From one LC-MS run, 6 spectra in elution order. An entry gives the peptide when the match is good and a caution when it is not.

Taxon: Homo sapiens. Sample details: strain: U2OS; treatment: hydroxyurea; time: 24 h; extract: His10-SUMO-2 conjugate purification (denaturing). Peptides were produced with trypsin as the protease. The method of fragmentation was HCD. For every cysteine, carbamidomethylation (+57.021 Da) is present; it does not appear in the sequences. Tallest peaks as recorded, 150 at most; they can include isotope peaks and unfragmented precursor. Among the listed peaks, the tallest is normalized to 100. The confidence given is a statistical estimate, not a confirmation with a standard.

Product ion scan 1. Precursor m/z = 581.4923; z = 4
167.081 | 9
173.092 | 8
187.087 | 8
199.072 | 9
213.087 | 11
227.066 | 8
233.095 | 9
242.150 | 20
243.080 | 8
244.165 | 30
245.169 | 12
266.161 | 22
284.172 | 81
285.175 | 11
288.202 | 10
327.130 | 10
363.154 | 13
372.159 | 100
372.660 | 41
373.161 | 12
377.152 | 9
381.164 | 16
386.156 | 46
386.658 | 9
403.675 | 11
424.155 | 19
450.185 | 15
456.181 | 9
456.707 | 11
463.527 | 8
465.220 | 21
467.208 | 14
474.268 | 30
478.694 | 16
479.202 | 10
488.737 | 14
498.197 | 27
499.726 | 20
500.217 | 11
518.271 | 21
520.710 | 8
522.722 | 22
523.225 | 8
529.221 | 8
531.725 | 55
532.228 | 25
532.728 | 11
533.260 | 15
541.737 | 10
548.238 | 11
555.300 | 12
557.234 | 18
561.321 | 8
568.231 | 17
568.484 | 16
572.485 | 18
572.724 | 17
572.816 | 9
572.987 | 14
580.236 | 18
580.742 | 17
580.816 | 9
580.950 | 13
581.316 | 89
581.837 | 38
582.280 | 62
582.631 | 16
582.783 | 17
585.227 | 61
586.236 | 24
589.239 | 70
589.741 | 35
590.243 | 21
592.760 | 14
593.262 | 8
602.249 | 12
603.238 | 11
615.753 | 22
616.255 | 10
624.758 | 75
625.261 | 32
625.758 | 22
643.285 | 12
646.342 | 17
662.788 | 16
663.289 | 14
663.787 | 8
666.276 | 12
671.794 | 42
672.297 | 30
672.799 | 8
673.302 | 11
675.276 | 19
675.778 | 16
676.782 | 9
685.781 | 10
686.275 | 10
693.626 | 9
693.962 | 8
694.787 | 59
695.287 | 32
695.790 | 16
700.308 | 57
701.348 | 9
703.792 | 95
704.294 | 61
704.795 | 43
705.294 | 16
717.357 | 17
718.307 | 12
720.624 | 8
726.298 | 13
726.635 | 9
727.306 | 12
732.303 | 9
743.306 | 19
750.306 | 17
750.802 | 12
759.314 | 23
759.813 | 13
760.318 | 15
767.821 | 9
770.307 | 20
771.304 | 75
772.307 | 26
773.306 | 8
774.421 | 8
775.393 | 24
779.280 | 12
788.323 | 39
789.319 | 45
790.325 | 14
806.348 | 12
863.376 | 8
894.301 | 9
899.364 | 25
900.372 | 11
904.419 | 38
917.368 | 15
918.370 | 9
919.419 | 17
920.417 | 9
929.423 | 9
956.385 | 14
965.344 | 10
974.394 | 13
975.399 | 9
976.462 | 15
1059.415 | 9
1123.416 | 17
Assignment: EDDRSWQGTADGGM(ox)MDRDHK, 0.50; or EDDRSWQGTADGGMM(ox)DRDHK, 0.50
Positional isomers that this scan does not fully resolve.
Protein match: Scaffold attachment factor B1 (SAFB, Q15424); Protein positions: 828-847
Fragment matches (first sequence): 173.092 -> int TA, 227.066 -> b(2)-H2O+, 266.161 -> y(2)-H2O+, 284.172 -> y(2)+, 285.175 -> y(2)+ M+1, 386.156 -> b(6)-H2O++, 386.658 -> b(6)-H2O++ M+1, 450.185 -> b(7)-H2O++, 478.694 -> b(8)-H2O++, 498.197 -> b(4)-H2O+, 499.726 -> y(9)-CH4SO++, 522.722 -> y(9)-H2O++, 523.225 -> y(9)-H2O++ M+1, 529.221 -> b(9)-H2O++, 531.725 -> y(9)++, 532.228 -> y(9)++ M+1, 532.728 -> y(9)++ M+2, 555.300 -> y(4)+, 585.227 -> b(5)-H2O+, 589.239 -> y(10)++, 589.741 -> y(10)++ M+1, 590.243 -> y(10)++ M+2, 592.760 -> y(11)-CH4SO++, 593.262 -> y(11)-CH4SO++ M+1, 603.238 -> b(5)+, 615.753 -> y(11)-H2O++, 616.255 -> y(11)-H2O++ M+1, 624.758 -> y(11)++, 625.261 -> y(11)++ M+1, 625.758 -> y(11)++ M+2, 643.285 -> y(12)-CH4SO++, 666.276 -> y(12)-H2O++, 671.794 -> y(13)-CH4SO++, 672.297 -> y(13)-CH4SO++ M+1, 672.799 -> y(13)-CH4SO++ M+2, 673.302 -> y(13)-CH4SO++ M+3, 675.276 -> y(12)++, 675.778 -> y(12)++ M+1, 693.626 -> y(18)+++, 693.962 -> y(18)+++ M+1, 694.787 -> y(13)-H2O++, 695.287 -> y(13)-H2O++ M+1, 695.790 -> y(13)-H2O++ M+2, 703.792 -> y(13)++, 704.294 -> y(13)++ M+1, 704.795 -> y(13)++ M+2, 705.294 -> y(13)++ M+3, 759.314 -> y(14)-NH3++, 759.813 -> y(14)-NH3++ M+1, 760.318 -> y(14)-NH3++ M+2, 767.821 -> y(14)++, 771.304 -> b(6)-H2O+, 772.307 -> b(6)-H2O+ M+1, 773.306 -> b(6)-H2O+ M+2, 789.319 -> b(6)+, 790.325 -> b(6)+ M+1, 899.364 -> b(7)-H2O+, 900.372 -> b(7)-H2O+ M+1, 917.368 -> b(7)+, 918.370 -> b(7)+ M+1, 956.385 -> b(8)-H2O+, 974.394 -> b(8)+, 975.399 -> b(8)+ M+1

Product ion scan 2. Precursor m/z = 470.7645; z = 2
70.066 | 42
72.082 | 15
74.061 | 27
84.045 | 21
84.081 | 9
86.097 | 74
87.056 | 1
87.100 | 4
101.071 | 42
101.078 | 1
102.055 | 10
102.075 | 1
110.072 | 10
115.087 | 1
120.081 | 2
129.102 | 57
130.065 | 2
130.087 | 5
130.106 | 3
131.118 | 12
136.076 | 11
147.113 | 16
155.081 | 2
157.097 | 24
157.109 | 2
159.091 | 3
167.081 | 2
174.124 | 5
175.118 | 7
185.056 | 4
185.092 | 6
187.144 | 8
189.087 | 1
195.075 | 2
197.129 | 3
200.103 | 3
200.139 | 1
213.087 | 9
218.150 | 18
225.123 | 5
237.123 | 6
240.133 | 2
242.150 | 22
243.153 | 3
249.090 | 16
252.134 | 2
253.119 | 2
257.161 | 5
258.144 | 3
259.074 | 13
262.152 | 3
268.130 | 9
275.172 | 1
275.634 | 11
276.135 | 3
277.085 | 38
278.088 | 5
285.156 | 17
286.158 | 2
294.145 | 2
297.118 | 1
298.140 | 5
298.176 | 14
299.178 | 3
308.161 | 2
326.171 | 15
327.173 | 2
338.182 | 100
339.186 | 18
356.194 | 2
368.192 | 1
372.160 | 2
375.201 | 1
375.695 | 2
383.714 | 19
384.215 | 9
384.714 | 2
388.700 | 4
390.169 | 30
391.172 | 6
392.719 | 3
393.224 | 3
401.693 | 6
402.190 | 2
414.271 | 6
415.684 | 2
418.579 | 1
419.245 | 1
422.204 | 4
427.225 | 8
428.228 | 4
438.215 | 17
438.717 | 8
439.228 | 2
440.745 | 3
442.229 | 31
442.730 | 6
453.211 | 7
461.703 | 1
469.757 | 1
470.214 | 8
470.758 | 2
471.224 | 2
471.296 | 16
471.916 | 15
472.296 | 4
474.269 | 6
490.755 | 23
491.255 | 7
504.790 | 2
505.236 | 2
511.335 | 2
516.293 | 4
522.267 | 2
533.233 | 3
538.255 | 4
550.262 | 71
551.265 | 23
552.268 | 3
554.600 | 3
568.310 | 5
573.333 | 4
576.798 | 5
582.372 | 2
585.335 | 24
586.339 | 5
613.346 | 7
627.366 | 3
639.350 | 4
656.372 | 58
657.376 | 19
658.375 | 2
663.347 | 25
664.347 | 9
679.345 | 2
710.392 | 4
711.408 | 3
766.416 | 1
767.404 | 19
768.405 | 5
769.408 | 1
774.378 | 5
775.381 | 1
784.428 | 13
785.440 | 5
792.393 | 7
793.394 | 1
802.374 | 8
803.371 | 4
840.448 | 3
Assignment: (carb)-LQANGPVAK, 0.99
Matched intensity: 46%; Protein match: Nucleolar and coiled-body phosphoprotein 1 (NOLC1, Q14978); Protein positions: 68-76; Order not shown by the fragments: N4-G5, P6-V7
Fragment matches: 70.066 -> Imm-P, 72.082 -> Imm-V, 84.045 -> Imm-Q-NH3, 84.081 -> Imm-K-NH3, 86.097 -> Imm-L/I, 87.056 -> Imm-N, 87.100 -> Imm-L/I M+1, 101.071 -> Imm-Q, 102.075 -> Imm-Q M+1, 129.102 -> a(1)+, 130.087 -> y(1)-NH3+, 130.106 -> a(1)+ M+1, 147.113 -> y(1)+, 155.081 -> int GP, 157.097 -> b(1)+, 197.129 -> int PV, 200.103 -> int QA, 200.139 -> y(2)-H2O+, 218.150 -> y(2)+, 257.161 -> a(2)+, 268.130 -> b(2)-NH3+, 285.156 -> b(2)+, 286.158 -> b(2)+ M+1, 338.182 -> b(3)-H2O+, 339.186 -> b(3)-H2O+ M+1, 356.194 -> b(3)+, 368.192 -> int NGPV, 392.719 -> y(8)++, 393.224 -> y(8)++ M+1, 414.271 -> y(4)+, 453.211 -> b(4)-NH3+, 568.310 -> y(6)-NH3+, 585.335 -> y(6)+, 586.339 -> y(6)+ M+1, 639.350 -> y(7)-NH3+, 656.372 -> y(7)+, 657.376 -> y(7)+ M+1, 658.375 -> y(7)+ M+2, 767.404 -> y(8)-NH3+, 768.405 -> y(8)-NH3+ M+1, 769.408 -> y(8)-NH3+ M+2, 784.428 -> y(8)+

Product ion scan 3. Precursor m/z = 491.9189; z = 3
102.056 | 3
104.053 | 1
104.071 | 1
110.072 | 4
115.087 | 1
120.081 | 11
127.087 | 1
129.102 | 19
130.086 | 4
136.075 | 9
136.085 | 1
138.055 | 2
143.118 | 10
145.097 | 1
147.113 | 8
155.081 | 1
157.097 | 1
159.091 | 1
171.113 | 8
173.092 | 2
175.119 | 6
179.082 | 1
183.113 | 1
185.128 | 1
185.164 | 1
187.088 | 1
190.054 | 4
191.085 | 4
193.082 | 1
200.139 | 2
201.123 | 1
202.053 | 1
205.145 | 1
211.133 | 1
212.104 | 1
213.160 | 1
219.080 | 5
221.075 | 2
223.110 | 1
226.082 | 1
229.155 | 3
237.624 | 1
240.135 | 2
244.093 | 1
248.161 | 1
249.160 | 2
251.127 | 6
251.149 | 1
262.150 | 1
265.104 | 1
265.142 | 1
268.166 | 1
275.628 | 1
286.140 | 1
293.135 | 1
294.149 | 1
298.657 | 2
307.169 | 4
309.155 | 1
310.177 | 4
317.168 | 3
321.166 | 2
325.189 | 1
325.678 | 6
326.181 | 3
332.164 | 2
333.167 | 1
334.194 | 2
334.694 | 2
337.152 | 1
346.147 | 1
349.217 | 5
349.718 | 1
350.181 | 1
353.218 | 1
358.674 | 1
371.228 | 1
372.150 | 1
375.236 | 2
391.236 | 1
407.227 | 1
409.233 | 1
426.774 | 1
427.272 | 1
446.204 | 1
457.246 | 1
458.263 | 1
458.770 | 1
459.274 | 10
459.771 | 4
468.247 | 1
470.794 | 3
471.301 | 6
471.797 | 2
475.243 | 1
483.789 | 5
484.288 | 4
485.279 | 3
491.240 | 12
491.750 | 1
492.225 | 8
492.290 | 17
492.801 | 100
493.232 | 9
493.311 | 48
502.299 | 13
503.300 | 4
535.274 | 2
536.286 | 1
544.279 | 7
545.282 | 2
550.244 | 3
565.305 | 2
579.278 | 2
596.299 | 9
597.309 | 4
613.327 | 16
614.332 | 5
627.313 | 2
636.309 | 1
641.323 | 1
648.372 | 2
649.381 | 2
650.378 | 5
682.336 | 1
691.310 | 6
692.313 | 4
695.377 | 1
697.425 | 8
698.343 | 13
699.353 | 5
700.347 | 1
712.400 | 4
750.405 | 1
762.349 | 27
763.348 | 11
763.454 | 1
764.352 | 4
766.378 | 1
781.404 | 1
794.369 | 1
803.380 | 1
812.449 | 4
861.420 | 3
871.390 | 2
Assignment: KIENQVAM(ox)SFYK, 0.99
Matched intensity: 28%; Protein match: Mis18-binding protein 1 (MIS18BP1, Q6P0N0); Protein positions: 753-764; Order not shown by the fragments: K1-E3
Fragment matches: 102.056 -> Imm-E, 104.053 -> Imm-M, 120.081 -> Imm-F, 129.102 -> y(1)-H2O+, 130.086 -> y(1)-NH3+, 136.075 -> Imm-Y, 147.113 -> y(1)+, 298.657 -> b(5)-NH3++, 307.169 -> b(5)++, 310.177 -> y(2)+, 337.152 -> y(5)-H2O++, 353.218 -> b(3)-H2O+, 371.228 -> b(3)+, 372.150 -> int ENQ, 446.204 -> int QVAM(ox), 457.246 -> y(3)+, 468.247 -> b(4)-NH3+, 485.279 -> b(4)+, 544.279 -> y(4)+, 545.282 -> y(4)+ M+1, 596.299 -> b(5)-NH3+, 613.327 -> b(5)+, 614.332 -> b(5)+ M+1, 627.313 -> y(5)-CH4SO+, 691.310 -> y(5)+, 692.313 -> y(5)+ M+1, 695.377 -> b(6)-NH3+, 712.400 -> b(6)+, 762.349 -> y(6)+, 763.348 -> y(6)+ M+1, 764.352 -> y(6)+ M+2, 861.420 -> y(7)+

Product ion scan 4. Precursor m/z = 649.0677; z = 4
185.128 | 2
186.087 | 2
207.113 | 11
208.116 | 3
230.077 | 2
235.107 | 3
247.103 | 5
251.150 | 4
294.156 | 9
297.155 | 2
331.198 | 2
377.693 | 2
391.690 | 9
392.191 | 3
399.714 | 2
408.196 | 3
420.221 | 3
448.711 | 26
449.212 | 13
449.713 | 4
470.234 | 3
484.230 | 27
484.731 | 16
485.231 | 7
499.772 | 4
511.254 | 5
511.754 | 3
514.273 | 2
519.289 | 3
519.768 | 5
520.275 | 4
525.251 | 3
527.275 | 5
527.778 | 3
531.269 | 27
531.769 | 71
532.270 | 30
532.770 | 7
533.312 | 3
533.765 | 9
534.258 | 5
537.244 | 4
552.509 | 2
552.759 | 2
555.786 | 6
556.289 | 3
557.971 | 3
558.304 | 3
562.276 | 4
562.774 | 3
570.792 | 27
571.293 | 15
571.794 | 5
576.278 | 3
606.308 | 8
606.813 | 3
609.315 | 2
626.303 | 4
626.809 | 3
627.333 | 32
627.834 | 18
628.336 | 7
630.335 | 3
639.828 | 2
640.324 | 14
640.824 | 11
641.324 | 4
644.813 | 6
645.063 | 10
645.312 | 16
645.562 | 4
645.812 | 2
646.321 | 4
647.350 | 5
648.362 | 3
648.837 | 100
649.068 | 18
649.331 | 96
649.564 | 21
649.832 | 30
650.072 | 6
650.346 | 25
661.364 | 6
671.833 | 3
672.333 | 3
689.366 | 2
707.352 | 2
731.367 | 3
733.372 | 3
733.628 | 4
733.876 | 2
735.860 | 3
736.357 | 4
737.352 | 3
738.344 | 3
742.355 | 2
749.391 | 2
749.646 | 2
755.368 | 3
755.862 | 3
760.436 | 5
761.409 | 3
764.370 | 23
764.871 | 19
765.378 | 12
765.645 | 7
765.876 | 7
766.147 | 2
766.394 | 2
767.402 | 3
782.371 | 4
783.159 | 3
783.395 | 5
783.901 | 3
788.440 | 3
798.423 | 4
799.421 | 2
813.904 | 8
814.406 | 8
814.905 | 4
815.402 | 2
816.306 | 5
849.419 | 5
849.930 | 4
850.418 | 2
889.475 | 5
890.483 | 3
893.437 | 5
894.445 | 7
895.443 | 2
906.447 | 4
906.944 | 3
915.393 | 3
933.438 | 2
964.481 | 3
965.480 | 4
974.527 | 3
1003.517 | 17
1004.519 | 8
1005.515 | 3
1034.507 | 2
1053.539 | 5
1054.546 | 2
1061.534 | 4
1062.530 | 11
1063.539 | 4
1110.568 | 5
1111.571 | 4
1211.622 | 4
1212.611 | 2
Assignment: (carb)-RNISMHNAVGGAMTGPGTHQLSSAR, 0.99
Matched intensity: 31%; Protein match: Cyclic AMP-responsive element-binding protein 5 (CREB5, Q02930); Protein positions: 97-121; Order not shown by the fragments: R1-S4, P16-T18, S22-R25
Fragment matches: 186.087 -> int GGA, 391.690 -> b(6)++, 392.191 -> b(6)++ M+1, 399.714 -> y(7)++, 420.221 -> y(4)+, 448.711 -> b(7)++, 449.212 -> b(7)++ M+1, 449.713 -> b(7)++ M+2, 470.234 -> y(9)-NH3++, 484.230 -> b(8)++, 484.731 -> b(8)++ M+1, 485.231 -> b(8)++ M+2, 514.273 -> b(4)+, 525.251 -> b(9)-NH3++, 527.275 -> y(10)++, 527.778 -> y(10)++ M+1, 533.312 -> y(5)+, 533.765 -> b(9)++, 555.786 -> y(11)++, 556.289 -> y(11)++ M+1, 562.276 -> b(10)++, 562.774 -> b(10)++ M+1, 606.308 -> y(12)++, 606.813 -> y(12)++ M+1, 626.303 -> b(12)++, 626.809 -> b(12)++ M+1, 644.813 -> parent-NH3++++, 645.063 -> parent-NH3++++ M+1, 645.312 -> b(5)+, 646.321 -> b(5)+ M+1, 649.068 -> parent++++, 661.364 -> y(6)+, 671.833 -> y(13)++, 672.333 -> y(13)++ M+1, 707.352 -> y(14)++, 735.860 -> y(15)++, 736.357 -> y(15)++ M+1, 742.355 -> b(14)++, 755.368 -> y(16)-H2O++, 764.370 -> y(16)++, 764.871 -> y(16)++ M+1, 765.378 -> y(16)++ M+2, 765.876 -> y(16)++ M+3, 782.371 -> b(6)+, 798.423 -> y(7)+, 799.421 -> y(7)+ M+1, 813.904 -> y(17)++, 814.406 -> y(17)++ M+1, 814.905 -> y(17)++ M+2, 815.402 -> y(17)++ M+3, 849.419 -> y(18)++, 906.447 -> y(19)++, 906.944 -> y(19)++ M+1, 1053.539 -> y(10)+, 1054.546 -> y(10)+ M+1, 1110.568 -> y(11)+, 1111.571 -> y(11)+ M+1, 1211.622 -> y(12)+

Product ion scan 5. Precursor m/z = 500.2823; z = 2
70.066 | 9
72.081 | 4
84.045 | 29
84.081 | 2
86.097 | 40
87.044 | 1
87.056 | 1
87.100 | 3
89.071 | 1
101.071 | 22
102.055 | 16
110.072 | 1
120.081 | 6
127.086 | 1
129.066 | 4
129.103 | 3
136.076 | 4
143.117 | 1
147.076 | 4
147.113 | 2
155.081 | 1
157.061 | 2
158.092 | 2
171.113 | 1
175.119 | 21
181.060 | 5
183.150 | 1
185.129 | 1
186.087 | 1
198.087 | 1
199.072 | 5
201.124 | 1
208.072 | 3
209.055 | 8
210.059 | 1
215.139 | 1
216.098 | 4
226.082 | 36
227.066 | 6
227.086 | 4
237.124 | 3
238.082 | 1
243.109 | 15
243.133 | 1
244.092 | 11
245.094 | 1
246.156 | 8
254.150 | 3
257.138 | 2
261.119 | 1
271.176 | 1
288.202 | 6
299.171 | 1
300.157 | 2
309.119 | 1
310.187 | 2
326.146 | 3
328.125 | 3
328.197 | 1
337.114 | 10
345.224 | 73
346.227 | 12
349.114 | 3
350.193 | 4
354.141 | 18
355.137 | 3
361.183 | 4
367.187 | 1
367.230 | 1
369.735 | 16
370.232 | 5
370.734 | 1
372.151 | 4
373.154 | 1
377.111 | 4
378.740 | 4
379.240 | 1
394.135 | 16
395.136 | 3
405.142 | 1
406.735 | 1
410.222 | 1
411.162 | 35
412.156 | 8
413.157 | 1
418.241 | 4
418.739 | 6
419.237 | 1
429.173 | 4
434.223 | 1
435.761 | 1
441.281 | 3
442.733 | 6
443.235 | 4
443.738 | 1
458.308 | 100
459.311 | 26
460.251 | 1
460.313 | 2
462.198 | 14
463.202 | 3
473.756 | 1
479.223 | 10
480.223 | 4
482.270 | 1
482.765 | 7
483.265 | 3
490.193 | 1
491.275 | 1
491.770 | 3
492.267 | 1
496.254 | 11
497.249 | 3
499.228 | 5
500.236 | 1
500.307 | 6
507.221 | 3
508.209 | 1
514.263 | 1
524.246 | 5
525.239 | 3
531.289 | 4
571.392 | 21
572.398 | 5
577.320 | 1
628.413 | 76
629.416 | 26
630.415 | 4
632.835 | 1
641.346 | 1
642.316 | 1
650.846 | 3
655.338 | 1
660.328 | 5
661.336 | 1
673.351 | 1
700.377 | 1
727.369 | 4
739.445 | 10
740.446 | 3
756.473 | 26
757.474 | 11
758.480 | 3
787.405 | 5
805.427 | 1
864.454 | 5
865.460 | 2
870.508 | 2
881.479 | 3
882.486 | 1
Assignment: ENQGILGLR, 0.99
Matched intensity: 68%; Protein match: E3 ubiquitin-protein ligase Arkadia (RNF111, Q6ZNA4); Protein positions: 111-119; Order not shown by the fragments: none
Fragment matches: 84.045 -> Imm-E-H2O, 86.097 -> Imm-L/I, 87.056 -> Imm-N, 87.100 -> Imm-L/I M+1, 101.071 -> Imm-Q, 102.055 -> a(1)+, 143.117 -> int GI-CO, 158.092 -> y(1)-NH3+, 171.113 -> int GI, 175.119 -> y(1)+, 186.087 -> int QG, 216.098 -> a(2)+, 226.082 -> b(2)-H2O+, 227.066 -> b(2)-NH3+, 227.086 -> b(2)-H2O+ M+1, 243.109 -> int NQ, 244.092 -> b(2)+, 245.094 -> b(2)+ M+1, 271.176 -> y(2)-NH3+, 288.202 -> y(2)+, 299.171 -> int QGI, 328.197 -> y(3)-NH3+, 345.224 -> y(3)+, 346.227 -> y(3)+ M+1, 354.141 -> b(3)-H2O+, 372.151 -> b(3)+, 373.154 -> b(3)+ M+1, 378.740 -> y(7)++, 379.240 -> y(7)++ M+1, 411.162 -> b(4)-H2O+, 429.173 -> b(4)+, 435.761 -> y(8)++, 441.281 -> y(4)-NH3+, 458.308 -> y(4)+, 459.311 -> y(4)+ M+1, 460.313 -> y(4)+ M+2, 491.275 -> parent-H2O++, 491.770 -> parent-NH3++, 492.267 -> parent-NH3++ M+1, 524.246 -> b(5)-H2O+, 571.392 -> y(5)+, 572.398 -> y(5)+ M+1, 628.413 -> y(6)+, 629.416 -> y(6)+ M+1, 630.415 -> y(6)+ M+2, 655.338 -> b(6)+, 739.445 -> y(7)-NH3+, 740.446 -> y(7)-NH3+ M+1, 756.473 -> y(7)+, 757.474 -> y(7)+ M+1, 758.480 -> y(7)+ M+2, 870.508 -> y(8)+
Likely interfering peptide: AQERELLEAVDAR, charge 3, m/z 500.60; its peaks: 246.156 -> y(2)+, 361.183 -> y(3)+, 460.251 -> y(4)+, 531.289 -> y(5)+, 660.328 -> y(6)+, 727.369 -> b(6)+

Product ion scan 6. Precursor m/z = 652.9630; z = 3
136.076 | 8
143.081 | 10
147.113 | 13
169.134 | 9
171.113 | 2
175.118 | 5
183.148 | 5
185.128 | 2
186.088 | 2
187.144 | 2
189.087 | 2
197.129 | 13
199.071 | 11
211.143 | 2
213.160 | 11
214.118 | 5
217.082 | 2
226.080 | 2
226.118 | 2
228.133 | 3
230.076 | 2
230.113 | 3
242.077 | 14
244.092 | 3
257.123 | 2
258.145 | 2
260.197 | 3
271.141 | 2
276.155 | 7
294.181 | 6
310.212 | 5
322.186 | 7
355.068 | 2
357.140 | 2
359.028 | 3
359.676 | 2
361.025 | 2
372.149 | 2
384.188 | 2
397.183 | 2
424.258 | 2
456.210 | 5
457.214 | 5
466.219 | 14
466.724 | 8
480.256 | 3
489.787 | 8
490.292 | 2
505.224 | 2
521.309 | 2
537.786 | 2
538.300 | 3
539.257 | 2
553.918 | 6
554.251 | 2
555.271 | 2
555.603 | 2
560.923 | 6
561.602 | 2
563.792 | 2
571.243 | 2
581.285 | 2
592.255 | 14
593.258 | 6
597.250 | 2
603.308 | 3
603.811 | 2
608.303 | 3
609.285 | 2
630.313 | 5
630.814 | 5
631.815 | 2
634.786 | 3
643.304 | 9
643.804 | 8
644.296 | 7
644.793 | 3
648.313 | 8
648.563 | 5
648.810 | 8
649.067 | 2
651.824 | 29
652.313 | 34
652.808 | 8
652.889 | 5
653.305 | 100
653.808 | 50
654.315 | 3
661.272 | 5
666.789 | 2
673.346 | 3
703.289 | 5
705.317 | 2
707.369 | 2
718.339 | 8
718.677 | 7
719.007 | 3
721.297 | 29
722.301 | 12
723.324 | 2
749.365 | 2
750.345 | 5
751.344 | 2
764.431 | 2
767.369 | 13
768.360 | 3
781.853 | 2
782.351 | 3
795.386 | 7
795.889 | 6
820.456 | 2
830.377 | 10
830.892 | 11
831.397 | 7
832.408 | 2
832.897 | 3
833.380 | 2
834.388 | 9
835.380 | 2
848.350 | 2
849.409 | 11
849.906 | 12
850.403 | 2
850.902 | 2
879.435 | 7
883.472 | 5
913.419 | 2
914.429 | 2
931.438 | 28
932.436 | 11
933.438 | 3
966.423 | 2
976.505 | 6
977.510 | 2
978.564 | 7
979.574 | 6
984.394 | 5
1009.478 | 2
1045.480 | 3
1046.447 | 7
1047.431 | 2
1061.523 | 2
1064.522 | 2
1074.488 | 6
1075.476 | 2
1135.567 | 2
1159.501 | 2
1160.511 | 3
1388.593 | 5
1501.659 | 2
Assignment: (carb)-SEPVINNDNPLESNDEK, 0.99
Matched intensity: 26%; Protein match: Nuclear autoantigen Sp-100 (SP100, P23497); Protein positions: 350-366; Order not shown by the fragments: S1-E2, N14-D15
Fragment matches: 147.113 -> y(1)+, 242.077 -> b(2)-H2O+, 258.145 -> y(2)-H2O+, 276.155 -> y(2)+, 310.212 -> int PVI, 357.140 -> b(3)+, 424.258 -> int PVIN, 456.210 -> b(4)+, 457.214 -> y(8)-H2O++, 466.219 -> y(8)++, 466.724 -> y(8)++ M+1, 505.224 -> y(4)+, 538.300 -> int PVINN, 592.255 -> y(5)+, 593.258 -> y(5)+ M+1, 703.289 -> y(6)-H2O+, 721.297 -> y(6)+, 722.301 -> y(6)+ M+1, 834.388 -> y(7)+, 849.409 -> y(15)++, 849.906 -> y(15)++ M+1, 850.403 -> y(15)++ M+2, 850.902 -> y(15)++ M+3, 913.419 -> y(8)-H2O+, 931.438 -> y(8)+, 932.436 -> y(8)+ M+1, 933.438 -> y(8)+ M+2, 1045.480 -> y(9)+, 1160.511 -> y(10)+, 1388.593 -> y(12)+, 1501.659 -> y(13)+